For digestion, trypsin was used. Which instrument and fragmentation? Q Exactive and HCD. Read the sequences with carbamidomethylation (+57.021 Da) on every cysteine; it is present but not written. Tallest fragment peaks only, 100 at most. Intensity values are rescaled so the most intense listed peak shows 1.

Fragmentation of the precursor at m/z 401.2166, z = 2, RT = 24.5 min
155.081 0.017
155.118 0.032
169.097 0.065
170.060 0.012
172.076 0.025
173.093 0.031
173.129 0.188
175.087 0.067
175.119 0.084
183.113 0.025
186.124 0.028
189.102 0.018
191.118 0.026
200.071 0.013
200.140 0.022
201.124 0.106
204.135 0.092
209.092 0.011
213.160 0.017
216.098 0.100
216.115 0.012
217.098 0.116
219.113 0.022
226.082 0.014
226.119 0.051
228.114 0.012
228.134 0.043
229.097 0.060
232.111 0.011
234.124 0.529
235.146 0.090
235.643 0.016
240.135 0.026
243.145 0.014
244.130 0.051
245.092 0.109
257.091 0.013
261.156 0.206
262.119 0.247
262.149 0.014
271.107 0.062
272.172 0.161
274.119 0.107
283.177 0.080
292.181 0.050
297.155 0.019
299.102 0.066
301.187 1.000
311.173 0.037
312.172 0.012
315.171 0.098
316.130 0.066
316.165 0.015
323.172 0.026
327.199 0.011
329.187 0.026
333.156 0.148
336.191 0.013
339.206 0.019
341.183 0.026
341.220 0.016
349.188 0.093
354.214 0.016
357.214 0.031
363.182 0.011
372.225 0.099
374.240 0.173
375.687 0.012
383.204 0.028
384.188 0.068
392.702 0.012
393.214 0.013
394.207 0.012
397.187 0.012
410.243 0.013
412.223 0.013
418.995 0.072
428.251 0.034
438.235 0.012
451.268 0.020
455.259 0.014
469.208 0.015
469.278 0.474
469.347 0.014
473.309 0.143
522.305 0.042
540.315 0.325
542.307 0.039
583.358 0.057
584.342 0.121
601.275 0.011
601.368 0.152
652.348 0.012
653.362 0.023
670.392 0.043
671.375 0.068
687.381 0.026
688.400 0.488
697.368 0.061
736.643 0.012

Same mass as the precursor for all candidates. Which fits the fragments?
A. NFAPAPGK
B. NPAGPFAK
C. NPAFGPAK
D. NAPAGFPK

Option A.

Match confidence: 99%
Ions assigned:
155.081 → internal PG
169.097 → internal AP
186.124 → y2-H2O
191.118 → internal FA-CO
204.135 → y2
219.113 → internal FA
226.119 → internal APG
234.124 → a2
235.146 → y5 2+
240.135 → internal APA
245.092 → b2-NH3
262.119 → b2
262.149 → y6-NH3 2+
283.177 → y3-H2O
301.187 → y3
316.130 → b3-NH3
316.165 → internal FAP
323.172 → internal PAPG
333.156 → b3
354.214 → y4-H2O
372.225 → y4
392.702 → precursor-NH3 2+
469.278 → y5
540.315 → y6
687.381 → y7
Probable co-eluting peptide: LSQVLNK, charge 2, m/z 401.25; its peaks: b2 201.124, y2 261.156, y3 374.240, b4 428.251, y4 473.309, y5 601.368, y6 688.400